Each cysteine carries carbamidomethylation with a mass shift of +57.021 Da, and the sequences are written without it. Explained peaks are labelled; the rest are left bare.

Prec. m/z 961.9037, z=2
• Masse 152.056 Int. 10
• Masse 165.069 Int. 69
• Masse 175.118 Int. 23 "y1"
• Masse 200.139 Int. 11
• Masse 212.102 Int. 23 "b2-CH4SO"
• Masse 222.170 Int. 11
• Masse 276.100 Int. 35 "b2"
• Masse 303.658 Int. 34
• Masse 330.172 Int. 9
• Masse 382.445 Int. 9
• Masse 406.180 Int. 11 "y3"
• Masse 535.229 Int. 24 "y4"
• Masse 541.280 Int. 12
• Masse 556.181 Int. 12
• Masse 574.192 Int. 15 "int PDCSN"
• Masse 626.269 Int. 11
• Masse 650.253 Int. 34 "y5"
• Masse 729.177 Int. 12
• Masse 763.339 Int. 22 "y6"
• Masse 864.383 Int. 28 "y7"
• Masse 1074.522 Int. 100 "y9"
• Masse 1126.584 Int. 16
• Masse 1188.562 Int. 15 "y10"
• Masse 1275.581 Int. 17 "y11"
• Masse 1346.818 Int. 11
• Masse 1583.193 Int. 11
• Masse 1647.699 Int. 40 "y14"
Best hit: M[Oxidation]QPDCSNPLTLDECAR (firm)
Chemical formula: C75H123N23O30S3
Cleavages seen: 10 of 15
Protein: Tuftelin-interacting protein 11 (TFIP11, Q9UBB9)
Location: 387-402
Residues whose order the peaks leave open: M1-Q2, P3-C5, P8-L9, C14-A15

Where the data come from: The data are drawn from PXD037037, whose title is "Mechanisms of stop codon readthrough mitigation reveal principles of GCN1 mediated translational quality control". Organisms in this study: Caenorhabditis elegans and Homo sapiens. The enzyme used for digestion was trypsin. Data were collected with HCD fragmentation on Q Exactive HF.